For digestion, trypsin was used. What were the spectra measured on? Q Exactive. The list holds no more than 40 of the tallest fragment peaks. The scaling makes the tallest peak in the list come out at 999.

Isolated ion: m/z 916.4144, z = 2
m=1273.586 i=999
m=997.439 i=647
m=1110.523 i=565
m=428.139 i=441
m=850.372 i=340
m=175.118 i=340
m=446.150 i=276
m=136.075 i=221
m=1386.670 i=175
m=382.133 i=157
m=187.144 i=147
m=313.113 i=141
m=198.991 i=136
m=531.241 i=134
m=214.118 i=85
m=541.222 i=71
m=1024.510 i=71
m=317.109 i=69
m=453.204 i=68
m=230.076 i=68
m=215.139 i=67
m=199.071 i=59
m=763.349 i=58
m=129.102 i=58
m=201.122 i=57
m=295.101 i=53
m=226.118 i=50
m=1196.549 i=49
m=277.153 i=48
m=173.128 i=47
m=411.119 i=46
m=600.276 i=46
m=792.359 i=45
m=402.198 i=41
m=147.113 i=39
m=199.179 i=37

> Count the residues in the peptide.
The peptide has 14 residues.

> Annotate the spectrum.
175.118 is y_1, 453.204 is y_3, 600.276 is y_4, 850.372 is y_6, 997.439 is y_7, 1110.523 is y_8, 1273.586 is y_9, 1386.670 is y_10, 446.150 is b_4, 199.071 is b_2-H2O, 313.113 is b_3-H2O, 428.139 is b_4-H2O, 541.222 is b_5-H2O, 230.076 is ND internal, 277.153 is IY internal, 317.109 is SND internal, 136.075 is imm(Y)

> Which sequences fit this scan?
ESNDIYIFSYFYDR
Confidence: 0.99

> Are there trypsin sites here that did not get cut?
No missed cleavages.

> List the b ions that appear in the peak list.
b4.

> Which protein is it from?
Guanosine-diphosphatase (GDA1, P32621), residues 399 to 412.

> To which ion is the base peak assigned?
You are looking at y_9 at m/z 1273.586, which corresponds to the last 9 residues (YIFSYFYDR), charge 1+.